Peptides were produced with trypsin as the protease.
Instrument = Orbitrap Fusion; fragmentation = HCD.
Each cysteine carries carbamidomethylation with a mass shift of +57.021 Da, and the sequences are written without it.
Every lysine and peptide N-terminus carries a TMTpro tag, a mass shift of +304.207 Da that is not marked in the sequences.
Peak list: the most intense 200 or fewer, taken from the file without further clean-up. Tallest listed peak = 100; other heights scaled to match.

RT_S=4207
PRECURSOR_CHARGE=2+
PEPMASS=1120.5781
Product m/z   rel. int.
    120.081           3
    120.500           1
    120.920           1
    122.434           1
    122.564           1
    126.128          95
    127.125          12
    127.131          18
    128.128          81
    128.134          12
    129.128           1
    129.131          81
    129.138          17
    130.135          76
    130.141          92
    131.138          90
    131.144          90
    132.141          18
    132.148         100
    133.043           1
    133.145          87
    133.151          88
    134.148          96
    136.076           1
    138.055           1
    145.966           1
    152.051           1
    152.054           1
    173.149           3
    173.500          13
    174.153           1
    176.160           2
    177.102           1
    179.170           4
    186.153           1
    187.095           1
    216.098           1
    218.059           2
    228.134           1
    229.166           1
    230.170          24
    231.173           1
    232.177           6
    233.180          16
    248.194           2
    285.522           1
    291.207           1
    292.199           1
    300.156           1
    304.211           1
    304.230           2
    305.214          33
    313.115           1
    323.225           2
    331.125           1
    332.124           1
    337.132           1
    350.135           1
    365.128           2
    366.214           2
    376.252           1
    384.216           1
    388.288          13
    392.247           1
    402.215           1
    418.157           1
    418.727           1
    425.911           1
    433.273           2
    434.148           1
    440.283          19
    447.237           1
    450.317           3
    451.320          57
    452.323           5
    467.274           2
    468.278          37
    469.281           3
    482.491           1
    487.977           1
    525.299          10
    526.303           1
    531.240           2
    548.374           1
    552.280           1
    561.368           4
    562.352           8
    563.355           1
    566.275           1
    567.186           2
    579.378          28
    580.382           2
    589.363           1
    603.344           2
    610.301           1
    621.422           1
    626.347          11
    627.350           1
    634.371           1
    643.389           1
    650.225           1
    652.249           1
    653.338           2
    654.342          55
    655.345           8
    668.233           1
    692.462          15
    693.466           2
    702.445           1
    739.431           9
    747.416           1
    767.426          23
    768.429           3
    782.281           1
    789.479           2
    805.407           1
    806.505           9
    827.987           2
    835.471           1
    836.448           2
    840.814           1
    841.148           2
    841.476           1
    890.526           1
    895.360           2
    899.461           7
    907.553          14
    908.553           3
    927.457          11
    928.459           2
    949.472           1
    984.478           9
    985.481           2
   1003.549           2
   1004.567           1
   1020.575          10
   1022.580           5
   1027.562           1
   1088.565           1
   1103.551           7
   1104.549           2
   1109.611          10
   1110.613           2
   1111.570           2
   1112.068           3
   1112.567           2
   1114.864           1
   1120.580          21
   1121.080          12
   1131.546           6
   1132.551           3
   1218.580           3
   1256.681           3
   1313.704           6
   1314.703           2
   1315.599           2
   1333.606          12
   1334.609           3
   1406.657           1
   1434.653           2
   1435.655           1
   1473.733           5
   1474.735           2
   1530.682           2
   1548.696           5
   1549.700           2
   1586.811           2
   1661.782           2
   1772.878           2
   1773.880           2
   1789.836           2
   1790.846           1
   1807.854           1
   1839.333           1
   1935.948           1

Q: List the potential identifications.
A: YGEICGFSDTNLQK [near certain]

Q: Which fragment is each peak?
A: tag reporter (132.148), tag reporter (134.148), tag reporter (126.128), tag reporter (130.141), tag reporter (131.138), tag reporter (131.144), tag reporter (133.151), tag reporter (133.145), tag reporter (128.128), tag reporter (129.131), tag reporter (130.135), y1 (451.320), b3 (654.342), b1 (468.278), cleaved tag (305.214), y2 (579.378), b4 (767.426), parent++ (1120.580), a1 (440.283), tag reporter (132.141), tag reporter (127.131), tag reporter (129.138), y3 (692.462), y5 (907.553), parent++ isotope (1121.080), tag reporter (127.125), tag reporter (128.134), b9 (1333.606), b5 (927.457), a3 (626.347), b2 (525.299), y7 (1109.611), y4 (806.505), a4 (739.431), b6 (984.478), y2-NH3 (562.352), b3 isotope (655.345), a5 (899.461), a7 (1103.551), y9 (1313.704), b7 (1131.546), y10 (1473.733), y6 (1022.580), y1 isotope (452.323), b11 (1548.696), y2-H2O (561.368), b1 isotope (469.281), b9 isotope (1334.609), b8 (1218.580), y8 (1256.681), y5 isotope (908.553), b7 isotope (1132.551), parent-H2O++ isotope (1112.068), b4 isotope (768.429), imm(F) (120.081), y2 isotope (580.382), b5 isotope (928.459), parent-H2O++ (1111.570), y13 (1772.878), b12 (1661.782), b10 (1434.653), y11 (1586.811), y10 isotope (1474.735), b13 (1789.836), y9 isotope (1314.703), y3 isotope (693.466), int. CGF (365.128), y4-NH3 (789.479), y7 isotope (1110.613), y13 isotope (1773.880), a7 isotope (1104.549), int. CG (218.059), b6 isotope (985.481), b11-H2O (1530.682), b11 isotope (1549.700), b9-H2O (1315.599), parent-H2O++ 2nd isotope (1112.567), int. FSD (350.135), b13 isotope (1790.846), y2-NH3 isotope (563.355), int. TN (216.098), imm(C(cam)) (133.043), int. SDTN (418.157), int. GEI (300.156), y5-NH3 (890.526), b10 isotope (1435.655), b2 isotope (526.303), y6-H2O (1004.567), int. DTN (331.125), int. FSD-H2O (332.124), a10 (1406.657), a3 isotope (627.350), int. DTN-H2O (313.115), tag reporter (129.128), int. NL (228.134), imm(Y) (136.076)